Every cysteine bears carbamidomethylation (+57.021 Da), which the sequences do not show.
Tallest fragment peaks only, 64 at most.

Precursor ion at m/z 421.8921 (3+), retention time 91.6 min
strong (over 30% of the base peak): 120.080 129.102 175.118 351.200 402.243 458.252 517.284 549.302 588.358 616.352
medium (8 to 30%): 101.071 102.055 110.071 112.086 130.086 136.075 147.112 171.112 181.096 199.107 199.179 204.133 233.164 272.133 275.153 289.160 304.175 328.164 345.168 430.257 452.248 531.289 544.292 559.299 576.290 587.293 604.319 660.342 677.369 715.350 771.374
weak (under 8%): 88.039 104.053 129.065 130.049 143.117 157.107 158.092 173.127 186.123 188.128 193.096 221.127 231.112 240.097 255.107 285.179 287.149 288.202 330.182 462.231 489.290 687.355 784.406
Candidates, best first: {"RMGLEQFINR": "very high"}
Mods: none; Calculated mass: 1262.6554 Da; Precursor error: -0.7 ppm; Share of listed intensity explained: 37%; Bond coverage: 7 of 9; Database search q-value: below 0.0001; From protein: Sorting nexin 12 (SNX12, A0A671VAL4); Position in protein: 118-127; Organism: Sparus aurata; Precursor neutral mass: 1262.654 Da
Fragment matches: y1 (175.118), y2 (289.160), y3 (402.243), y5 (677.369), b3 (345.168), b4 (458.252), b5 (587.293), b6 (715.350), y1-H2O (157.107), y1-NH3 (158.092), y2-NH3 (272.133), y5-NH3 (660.342), a4 (430.257), a5 (559.299), a6 (687.355), imm(Q) (101.071), imm(E) (102.055), imm(M) (104.053), imm(R-NH3) (112.086), imm(F) (120.080)
Likely also present: RFVNVVPTFGK [z=3] - y1 (147.112), y2 (204.133), b2 (304.175), y3 (351.200), y4 (452.248), b4 (517.284), y5 (549.302), b5 (616.352)

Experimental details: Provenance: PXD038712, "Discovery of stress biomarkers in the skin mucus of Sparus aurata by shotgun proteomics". The sample derives from Sparus aurata. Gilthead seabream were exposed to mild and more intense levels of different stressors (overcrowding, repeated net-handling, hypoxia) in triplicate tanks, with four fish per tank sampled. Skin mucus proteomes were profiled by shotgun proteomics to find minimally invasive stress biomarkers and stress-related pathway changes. Recorded for this sample: material: skin mucus; treatment: hypoxia. The proteins had been digested by trypsin. Instrument used: Q Exactive.